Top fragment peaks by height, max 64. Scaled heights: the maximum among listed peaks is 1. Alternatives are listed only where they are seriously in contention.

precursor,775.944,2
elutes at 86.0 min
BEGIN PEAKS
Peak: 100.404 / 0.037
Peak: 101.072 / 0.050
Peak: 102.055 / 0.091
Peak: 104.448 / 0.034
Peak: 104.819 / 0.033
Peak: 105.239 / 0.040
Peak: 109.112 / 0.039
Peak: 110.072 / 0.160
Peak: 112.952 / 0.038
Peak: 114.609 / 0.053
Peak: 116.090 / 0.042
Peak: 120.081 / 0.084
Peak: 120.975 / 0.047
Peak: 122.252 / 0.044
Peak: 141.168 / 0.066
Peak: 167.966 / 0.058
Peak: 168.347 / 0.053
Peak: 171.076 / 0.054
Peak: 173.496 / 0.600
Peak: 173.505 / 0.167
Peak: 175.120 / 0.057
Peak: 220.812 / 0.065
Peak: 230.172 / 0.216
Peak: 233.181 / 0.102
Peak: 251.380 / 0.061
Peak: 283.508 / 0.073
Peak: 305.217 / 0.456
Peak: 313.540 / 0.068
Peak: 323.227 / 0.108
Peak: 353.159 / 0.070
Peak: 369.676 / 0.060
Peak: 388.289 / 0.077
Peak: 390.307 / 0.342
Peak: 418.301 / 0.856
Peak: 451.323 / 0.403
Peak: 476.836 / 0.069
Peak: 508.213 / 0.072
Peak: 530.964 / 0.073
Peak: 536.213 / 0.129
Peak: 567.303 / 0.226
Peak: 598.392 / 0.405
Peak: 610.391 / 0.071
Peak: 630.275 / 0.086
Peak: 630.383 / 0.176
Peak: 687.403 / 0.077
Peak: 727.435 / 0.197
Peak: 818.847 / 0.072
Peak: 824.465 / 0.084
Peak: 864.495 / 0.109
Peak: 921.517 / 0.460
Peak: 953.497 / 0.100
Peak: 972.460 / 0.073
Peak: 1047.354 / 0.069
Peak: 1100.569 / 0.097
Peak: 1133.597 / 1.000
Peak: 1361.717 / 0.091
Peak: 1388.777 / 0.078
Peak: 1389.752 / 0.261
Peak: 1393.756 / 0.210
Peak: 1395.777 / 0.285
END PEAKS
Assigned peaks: y1 = 451.323, y2 = 598.392, y3 = 727.435, y4 = 864.495, y5 = 921.517, y7 = 1133.597, y7(2+) = 567.303, b1 = 418.301, b3 = 630.383, b4 = 687.403, b5 = 824.465, b7 = 1100.569, a1 = 390.307, int. PDGHE = 536.213, E immonium = 102.055, H immonium = 110.072, F immonium = 120.081, intact tag = 305.217
Sequences that fit: {"[TMTpro]-LPDGHEFK[TMTpro]": "confident, 99%"}
Calculated monoisotopic mass: 1549.8750 Da
Share of listed intensity explained: 57%
Cleavages seen: 6 of 7
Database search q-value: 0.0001
Protein match: Galectin-1 (Lgals1, P16045)
Protein positions: 101-108
Neutral mass: 1549.873 Da

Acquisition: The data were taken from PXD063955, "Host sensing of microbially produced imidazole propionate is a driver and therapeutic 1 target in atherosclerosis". Sample organism: Mus musculus. Cleavage enzyme: trypsin. The mass spectrometer used was Orbitrap Fusion, with HCD as the fragmentation method.